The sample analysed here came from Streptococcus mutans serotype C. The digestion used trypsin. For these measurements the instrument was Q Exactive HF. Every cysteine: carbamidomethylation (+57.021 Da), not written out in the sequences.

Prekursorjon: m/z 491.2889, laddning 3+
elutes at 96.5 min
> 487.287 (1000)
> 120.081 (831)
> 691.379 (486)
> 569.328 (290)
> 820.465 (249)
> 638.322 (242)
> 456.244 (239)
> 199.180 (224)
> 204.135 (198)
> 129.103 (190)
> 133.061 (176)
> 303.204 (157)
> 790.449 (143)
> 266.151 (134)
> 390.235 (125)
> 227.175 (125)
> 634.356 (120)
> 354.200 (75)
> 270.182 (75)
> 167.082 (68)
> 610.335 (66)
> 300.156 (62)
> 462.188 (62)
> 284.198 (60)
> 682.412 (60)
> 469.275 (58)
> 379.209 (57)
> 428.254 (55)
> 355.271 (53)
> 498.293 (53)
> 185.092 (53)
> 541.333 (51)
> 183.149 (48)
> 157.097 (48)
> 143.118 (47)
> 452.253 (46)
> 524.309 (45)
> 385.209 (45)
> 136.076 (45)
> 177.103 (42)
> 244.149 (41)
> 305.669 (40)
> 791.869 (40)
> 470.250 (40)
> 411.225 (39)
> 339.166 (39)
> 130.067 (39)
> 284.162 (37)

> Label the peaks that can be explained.
204.14 is y(2), 303.20 is y(3), 390.24 is y(4), 487.29 is y(5), 244.15 is y(5)++, 634.36 is y(6), 691.38 is y(7), 790.45 is y(8), 227.18 is b(2), 569.33 is b(6), 682.41 is b(7), 129.10 is y(1)-H2O, 469.28 is y(5)-H2O, 199.18 is a(2), 541.33 is a(6), 157.10 is internal-VG, 167.08 is internal-PS-H2O, 185.09 is internal-PS, 266.15 is internal-PSV-H2O, 270.18 is internal-VGL, 284.16 is internal-PSV, 300.16 is internal-LAD, 385.21 is internal-DVGL, 120.08 is imm F

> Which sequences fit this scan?
#1 ILADVGLVGFPSVGK [very strong]

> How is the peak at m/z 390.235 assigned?
That peak, m/z 390.235, is y(4): the last 4 residues (SVGK), charge 1+.